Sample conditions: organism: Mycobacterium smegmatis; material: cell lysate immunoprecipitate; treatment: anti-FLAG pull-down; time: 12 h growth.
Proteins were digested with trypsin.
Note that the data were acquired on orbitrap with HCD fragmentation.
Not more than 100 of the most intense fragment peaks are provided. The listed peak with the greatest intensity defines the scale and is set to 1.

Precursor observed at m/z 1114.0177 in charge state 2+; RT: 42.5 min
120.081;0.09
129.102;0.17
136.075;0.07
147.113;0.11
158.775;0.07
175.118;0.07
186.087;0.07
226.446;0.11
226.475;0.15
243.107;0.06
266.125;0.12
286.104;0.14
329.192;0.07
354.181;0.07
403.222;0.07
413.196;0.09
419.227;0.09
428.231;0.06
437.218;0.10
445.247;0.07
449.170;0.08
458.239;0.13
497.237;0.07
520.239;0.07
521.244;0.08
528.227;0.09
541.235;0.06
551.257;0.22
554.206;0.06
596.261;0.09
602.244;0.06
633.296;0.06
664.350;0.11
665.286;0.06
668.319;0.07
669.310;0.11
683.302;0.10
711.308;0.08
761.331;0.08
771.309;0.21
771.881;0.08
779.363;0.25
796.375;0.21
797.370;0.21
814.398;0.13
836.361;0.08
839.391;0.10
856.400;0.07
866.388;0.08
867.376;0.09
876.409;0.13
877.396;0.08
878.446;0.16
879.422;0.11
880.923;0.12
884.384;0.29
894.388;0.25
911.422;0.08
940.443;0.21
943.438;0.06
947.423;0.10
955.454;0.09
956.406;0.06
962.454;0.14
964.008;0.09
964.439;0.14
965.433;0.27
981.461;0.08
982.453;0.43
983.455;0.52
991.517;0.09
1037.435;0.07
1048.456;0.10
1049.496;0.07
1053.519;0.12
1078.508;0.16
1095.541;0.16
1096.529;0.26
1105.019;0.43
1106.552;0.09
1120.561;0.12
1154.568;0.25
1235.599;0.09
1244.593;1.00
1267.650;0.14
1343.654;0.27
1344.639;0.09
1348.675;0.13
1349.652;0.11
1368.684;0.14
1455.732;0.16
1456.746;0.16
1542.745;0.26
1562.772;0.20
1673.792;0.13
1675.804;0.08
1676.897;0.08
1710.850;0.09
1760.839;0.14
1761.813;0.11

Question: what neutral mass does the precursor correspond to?
Neutral mass: 2226.021 Da; formula: (m/z − 1.00728) × 2.

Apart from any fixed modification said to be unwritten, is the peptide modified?
No, none.

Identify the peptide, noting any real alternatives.
1) AGHFDNEIVPVGDFGVDEGPR: high, 99%

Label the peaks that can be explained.
1244.593 (y12), 983.455 (b9), 1105.019 (precursor-H2O²⁺), 884.384 (b8), 965.433 (b9-H2O), 1343.654 (y13), 771.309 (b7), 1456.746 (y14), 1078.508 (y20²⁺), 458.239 (y4), 876.409 (y8), 266.125 (b3), 1048.456 (y10), 120.081 (immonium F), 528.227 (b5), 413.196 (b4), 867.376 (b8-NH3), 866.388 (b8-H2O), 981.461 (y18²⁺), 175.118 (y1), 329.192 (y3)

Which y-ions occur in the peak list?
y1, y3, y4, y8, y10, y12, y13, y14, y18 and y20.

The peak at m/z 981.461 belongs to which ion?
What appears at m/z 981.461 is y18²⁺, namely the last 18 residues (FDNEIVPVGDFGVDEGPR), charge 2+.

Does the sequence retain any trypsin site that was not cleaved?
The peptide contains none.

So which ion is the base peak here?
The peak at m/z 1244.593 is assigned to y12, which represents the last 12 residues (PVGDFGVDEGPR), charge 1+.